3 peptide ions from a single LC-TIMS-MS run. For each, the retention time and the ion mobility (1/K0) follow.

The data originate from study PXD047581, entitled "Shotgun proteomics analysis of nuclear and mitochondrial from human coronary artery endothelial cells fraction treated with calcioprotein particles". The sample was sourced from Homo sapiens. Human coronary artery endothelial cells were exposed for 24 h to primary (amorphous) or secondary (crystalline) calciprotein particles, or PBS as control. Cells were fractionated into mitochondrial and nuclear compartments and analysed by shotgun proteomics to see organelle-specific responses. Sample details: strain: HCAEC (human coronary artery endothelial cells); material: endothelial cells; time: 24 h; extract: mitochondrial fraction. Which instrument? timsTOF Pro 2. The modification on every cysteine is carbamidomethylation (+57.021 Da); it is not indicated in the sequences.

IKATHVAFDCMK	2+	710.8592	13.0	1.007
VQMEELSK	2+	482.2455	12.4	0.798
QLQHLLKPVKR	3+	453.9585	8.8	0.744